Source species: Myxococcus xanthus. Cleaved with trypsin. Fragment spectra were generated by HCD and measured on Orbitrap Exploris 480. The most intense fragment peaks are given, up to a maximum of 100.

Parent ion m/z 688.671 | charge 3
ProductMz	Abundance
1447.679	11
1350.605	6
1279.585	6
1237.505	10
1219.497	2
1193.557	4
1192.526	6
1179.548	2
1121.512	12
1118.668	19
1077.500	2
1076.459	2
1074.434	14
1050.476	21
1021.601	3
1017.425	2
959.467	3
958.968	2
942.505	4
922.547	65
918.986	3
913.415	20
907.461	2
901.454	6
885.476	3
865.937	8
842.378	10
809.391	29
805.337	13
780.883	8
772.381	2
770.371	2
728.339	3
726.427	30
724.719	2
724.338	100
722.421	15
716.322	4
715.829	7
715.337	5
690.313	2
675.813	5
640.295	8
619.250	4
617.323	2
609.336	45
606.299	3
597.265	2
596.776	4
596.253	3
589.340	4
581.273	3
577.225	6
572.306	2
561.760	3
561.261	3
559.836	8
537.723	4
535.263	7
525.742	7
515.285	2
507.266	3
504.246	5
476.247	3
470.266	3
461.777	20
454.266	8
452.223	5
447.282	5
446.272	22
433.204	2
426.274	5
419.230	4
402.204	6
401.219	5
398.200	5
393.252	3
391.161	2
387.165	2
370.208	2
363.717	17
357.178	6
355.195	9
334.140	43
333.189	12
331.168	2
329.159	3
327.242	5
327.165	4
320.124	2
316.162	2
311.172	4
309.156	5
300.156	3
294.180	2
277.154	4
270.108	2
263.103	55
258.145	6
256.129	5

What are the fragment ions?
452.223 y3, 581.273 y4, 728.339 y5, 842.378 y6, 913.415 y7, 1050.476 y8, 525.742 y8(2+), 1121.512 y9, 561.261 y9(2+), 596.776 y10(2+), 1279.585 y11, 640.295 y11(2+), 1350.605 y12, 675.813 y12(2+), 1447.679 y13, 724.338 y13(2+), 780.883 y14(2+), 809.391 y15(2+), 865.937 y16(2+), 901.454 y17(2+), 958.968 y18(2+), 263.103 b2, 334.140 b3, 504.246 b5, 617.323 b6, 715.337 y13-H2O(2+), 715.829 y13-NH3(2+), 256.129 PAS internal, 300.156 DAL internal, 327.165 PASA internal, 357.178 DALG internal, 391.161 NFE internal, 535.263 PASAAH internal, 561.760 y9(2+) iso1, 959.467 y18(2+) iso1

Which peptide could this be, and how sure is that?
FDALGLPASAAHANFENYR (99%)
Further peaks fit a co-eluting peptide: TGVPVPVPALGVNR (2+), giving 258.145 b3, 355.195 b4, 454.266 b5, 726.427 y7, 922.547 y9, 1118.668 y11